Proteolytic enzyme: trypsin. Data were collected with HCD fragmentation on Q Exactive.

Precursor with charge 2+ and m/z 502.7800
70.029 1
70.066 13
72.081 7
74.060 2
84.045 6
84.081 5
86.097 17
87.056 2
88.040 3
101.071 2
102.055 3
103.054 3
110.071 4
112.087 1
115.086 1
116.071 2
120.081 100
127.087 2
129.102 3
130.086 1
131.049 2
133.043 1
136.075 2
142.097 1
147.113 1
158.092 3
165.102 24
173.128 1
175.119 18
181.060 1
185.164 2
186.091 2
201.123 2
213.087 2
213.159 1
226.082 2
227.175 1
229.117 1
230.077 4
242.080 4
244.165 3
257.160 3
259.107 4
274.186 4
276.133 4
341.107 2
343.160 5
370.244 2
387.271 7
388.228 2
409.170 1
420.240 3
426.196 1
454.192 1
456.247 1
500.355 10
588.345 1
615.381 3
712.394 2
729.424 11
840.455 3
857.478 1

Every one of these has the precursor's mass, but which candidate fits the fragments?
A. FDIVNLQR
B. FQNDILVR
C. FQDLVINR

It is B, FQNDILVR. The counts of b and y ions that match are 2 for A, 8 for B and 4 for C.

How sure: confident, 99%
Peak annotations:
mz,ion
72.081,imm. V
84.045,imm. Q-NH3
86.097,imm. L/I
87.056,imm. N
88.040,imm. D
101.071,imm. Q
112.087,imm. R-NH3
120.081,imm. F
158.092,y1-NH3
175.119,y1
185.164,int. LV-CO
201.123,int. DI-CO
213.159,int. LV
227.175,int. IL
229.117,int. DI
230.077,int. ND
257.160,y2-NH3
259.107,b2-NH3
274.186,y2
276.133,b2
343.160,int. NDI
370.244,y3-NH3
387.271,y3
420.240,y7-H2O²⁺
456.247,int. NDIL
500.355,y4
615.381,y5
712.394,y6-NH3
729.424,y6
840.455,y7-NH3
857.478,y7